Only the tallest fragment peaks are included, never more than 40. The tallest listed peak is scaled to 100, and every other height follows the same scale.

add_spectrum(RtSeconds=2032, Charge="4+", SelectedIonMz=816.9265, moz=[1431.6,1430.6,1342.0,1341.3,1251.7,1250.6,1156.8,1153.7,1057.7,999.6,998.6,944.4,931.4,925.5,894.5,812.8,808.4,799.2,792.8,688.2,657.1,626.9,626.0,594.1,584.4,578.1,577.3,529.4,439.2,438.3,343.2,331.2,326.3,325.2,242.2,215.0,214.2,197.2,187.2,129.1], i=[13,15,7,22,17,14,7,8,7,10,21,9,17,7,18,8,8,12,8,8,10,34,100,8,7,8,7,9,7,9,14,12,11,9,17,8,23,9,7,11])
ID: QITLQPTTAAGERGSANTSEPPTANIKPTPSK with an M+1 precursor (prob. 0.30); else something unlisted (prob. 0.70)
Identified fragments: {"626.0": "y12(2+)", "214.2": "a2", "998.6": "b20-H2O(2+)", "894.5": "y27(3+)", "242.2": "b2", "1250.6": "y12", "343.2": "b3", "331.2": "y3", "129.1": "y1-H2O", "325.2": "b3-H2O", "438.3": "b4-H2O", "529.4": "y5", "1153.7": "y11", "577.3": "y11(2+)", "584.4": "b5"}

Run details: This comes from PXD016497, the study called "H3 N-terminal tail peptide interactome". In terms of species, the sample is from Xenopus laevis. The sample: material: egg extract; extract: biotinylated H3.3 N-terminal tail peptide pull-down, streptavidin beads. Digested with trypsin. MS instrument: Orbitrap Fusion | fragmentation: HCD. Low-resolution MS/MS; allow 0.5 m/z on fragment masses.